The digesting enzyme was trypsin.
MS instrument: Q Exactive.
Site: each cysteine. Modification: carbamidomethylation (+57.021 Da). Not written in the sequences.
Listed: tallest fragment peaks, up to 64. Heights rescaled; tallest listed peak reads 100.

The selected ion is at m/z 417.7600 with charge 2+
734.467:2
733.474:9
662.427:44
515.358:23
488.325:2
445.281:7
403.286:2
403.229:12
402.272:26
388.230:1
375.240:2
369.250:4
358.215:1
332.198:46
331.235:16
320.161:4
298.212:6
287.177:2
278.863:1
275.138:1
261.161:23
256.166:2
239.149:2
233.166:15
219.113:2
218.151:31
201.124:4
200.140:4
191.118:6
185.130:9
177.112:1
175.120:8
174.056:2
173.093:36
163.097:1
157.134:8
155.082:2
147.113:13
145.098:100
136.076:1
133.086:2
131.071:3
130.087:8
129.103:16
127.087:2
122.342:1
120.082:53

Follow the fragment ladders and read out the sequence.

At charge 2+, a precursor m/z of 417.7600 gives a neutral mass of 833.505 Da.

y ions in order from the C-terminus, measured from water plus a proton (19.018):
y1 147.113: +128.095 = K
y2 218.151: +71.038 = A
y3 331.235: +113.084 = L/I
y4 402.272: +71.037 = A
y5 515.358: +113.086 = L/I
y6 662.427: +147.069 = F
y7 733.474: +71.047 = A
Gap from the last y ion to MH+: 101.04 = T

b ions, from the N-terminus, starting at a proton (1.007):
b2 173.093: +172.086 = a gap that may be A + T (this step gives no order)
b3 320.161: +147.068 = F

Match = TAFLAIAK, mass (calc.) = 833.501 Da. Note that the steps do not separate L from I.

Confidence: 99%
Peak assignments:
mz,ion
147.113,y1
218.151,y2
331.235,y3
402.272,y4
515.358,y5
662.427,y6
733.474,y7
173.093,b2
320.161,b3
129.103,y1-H2O
130.087,y1-NH3
200.140,y2-H2O
201.124,y2-NH3
155.082,b2-H2O
145.098,a2
157.134,LA-CO internal
185.130,LA internal
191.118,AF-CO internal
219.113,AF internal
233.166,FL-CO internal
256.166,AIA internal
261.161,FL internal
298.212,LAI internal
332.198,AFL internal
369.250,LAIA internal
445.281,FLAI internal
120.082,imm. F